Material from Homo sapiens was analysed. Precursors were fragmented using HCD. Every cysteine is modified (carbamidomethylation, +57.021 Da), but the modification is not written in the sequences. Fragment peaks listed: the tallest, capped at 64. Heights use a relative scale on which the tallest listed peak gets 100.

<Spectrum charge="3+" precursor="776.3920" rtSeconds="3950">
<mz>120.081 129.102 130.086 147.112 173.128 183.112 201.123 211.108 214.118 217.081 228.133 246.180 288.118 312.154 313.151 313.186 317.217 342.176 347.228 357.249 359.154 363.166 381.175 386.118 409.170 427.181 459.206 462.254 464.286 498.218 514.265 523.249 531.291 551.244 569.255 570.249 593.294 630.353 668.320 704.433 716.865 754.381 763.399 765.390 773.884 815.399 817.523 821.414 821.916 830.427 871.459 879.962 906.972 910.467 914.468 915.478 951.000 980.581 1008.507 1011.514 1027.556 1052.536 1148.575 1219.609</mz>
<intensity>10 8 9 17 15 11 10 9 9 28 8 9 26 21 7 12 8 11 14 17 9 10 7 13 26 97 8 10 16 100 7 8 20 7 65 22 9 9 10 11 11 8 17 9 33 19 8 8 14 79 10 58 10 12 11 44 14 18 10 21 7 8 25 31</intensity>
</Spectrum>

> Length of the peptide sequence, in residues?
It contains 22 residues.

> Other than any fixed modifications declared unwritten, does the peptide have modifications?
Yes. To report: cyclisation to pyroglutamate on the N-terminus.

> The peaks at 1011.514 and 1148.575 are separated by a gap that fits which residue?
Measured gap 137.061 versus residue mass 137.059: a match to histidine (H).

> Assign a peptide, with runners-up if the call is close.
(-17.03)-QVTDAAVLNNVAHTFGLMDTVK [0.99]

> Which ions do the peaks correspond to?
immonium F at 120.081; y1-H2O at 129.102; y1-NH3 at 130.086; y1 at 147.112; int(VT-CO) at 173.128; a2 at 183.112; int(VT) at 201.123; b2 at 211.108; int(NV) at 214.118; int(TD) at 217.081; int(LN) at 228.133; y2 at 246.180; int(TDA) at 288.118; b3 at 312.154; int(LNN) at 342.176; y3 at 347.228; int(TDAA) at 359.154; b4-H2O at 409.170; b4 at 427.181; y4 at 462.254; b5 at 498.218; b6-H2O at 551.244; b6 at 569.255; y5 at 593.294; b7 at 668.320; y13²⁺ at 716.865; y7 at 763.399; y14²⁺ at 773.884; y15-NH3²⁺ at 821.916; y15²⁺ at 830.427; y16²⁺ at 879.962; y17-NH3²⁺ at 906.972; y8 at 910.467; y17²⁺ at 915.478; y18²⁺ at 951.000; y19²⁺ at 1008.507; y9 at 1011.514; y10 at 1148.575; y11 at 1219.609

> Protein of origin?
Glucocorticoid modulatory element-binding protein 1 (GMEB1, Q9Y692), residues 297 to 318.

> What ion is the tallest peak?
m/z 498.218 represents b5, namely the first 5 residues (QVTDA), charge 1+.